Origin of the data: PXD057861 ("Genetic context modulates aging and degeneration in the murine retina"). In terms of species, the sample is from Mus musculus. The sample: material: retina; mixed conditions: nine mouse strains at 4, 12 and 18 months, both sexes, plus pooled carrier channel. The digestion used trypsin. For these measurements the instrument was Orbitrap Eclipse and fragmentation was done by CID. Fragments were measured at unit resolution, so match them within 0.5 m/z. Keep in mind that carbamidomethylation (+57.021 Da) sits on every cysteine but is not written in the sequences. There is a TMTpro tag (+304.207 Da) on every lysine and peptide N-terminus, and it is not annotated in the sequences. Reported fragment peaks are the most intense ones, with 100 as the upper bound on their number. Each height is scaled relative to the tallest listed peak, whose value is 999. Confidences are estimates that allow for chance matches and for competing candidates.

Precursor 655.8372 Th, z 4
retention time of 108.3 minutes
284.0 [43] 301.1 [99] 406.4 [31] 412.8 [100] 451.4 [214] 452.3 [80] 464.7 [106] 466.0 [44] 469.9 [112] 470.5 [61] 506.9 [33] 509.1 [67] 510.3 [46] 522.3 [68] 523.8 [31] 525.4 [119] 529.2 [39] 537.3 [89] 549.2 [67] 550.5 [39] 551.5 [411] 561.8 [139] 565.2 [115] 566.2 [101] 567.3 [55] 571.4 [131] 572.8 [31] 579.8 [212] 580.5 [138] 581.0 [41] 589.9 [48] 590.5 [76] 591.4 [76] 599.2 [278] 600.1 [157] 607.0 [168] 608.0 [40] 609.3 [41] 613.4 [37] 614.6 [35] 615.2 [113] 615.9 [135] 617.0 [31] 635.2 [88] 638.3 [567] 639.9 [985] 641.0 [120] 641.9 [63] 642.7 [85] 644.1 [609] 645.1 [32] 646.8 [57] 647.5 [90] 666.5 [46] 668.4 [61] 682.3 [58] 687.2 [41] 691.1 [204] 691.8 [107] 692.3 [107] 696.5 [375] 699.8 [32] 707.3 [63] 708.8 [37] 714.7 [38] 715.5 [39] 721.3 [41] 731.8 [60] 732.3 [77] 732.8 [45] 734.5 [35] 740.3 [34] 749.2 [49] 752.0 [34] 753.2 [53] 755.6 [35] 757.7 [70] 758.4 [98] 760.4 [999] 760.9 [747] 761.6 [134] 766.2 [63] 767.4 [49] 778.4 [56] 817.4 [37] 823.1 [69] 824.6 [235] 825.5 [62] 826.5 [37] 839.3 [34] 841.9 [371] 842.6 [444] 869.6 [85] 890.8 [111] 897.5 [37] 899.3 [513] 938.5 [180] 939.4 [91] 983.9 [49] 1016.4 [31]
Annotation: 760.4 -> y13 2+ | 639.9 -> y10 2+ | 638.3 -> b3 | 899.3 -> y15 2+ | 551.5 -> b6 2+ | 696.5 -> y11 2+ | 841.9 -> y14 2+ | 824.6 -> b4 | 938.5 -> b5 | 561.8 -> y14 3+ | 525.4 -> b2 | 939.4 -> b5 13C | 522.3 -> y4 | 825.5 -> b4 13C
Peptide: GYIWNYGALPQTWEDPHLR (prob. 99%)
Chemical formula: C117[13C]7H175N29[15N]2O32
Monoisotopic mass: 2619.3195 Da
Source protein: Inorganic pyrophosphatase 2, mitochondrial (Ppa2, Q91VM9)
Protein positions: 132-150
Order not shown by the fragments: G1-Y2, G7-A8, P10-D15, P16-R19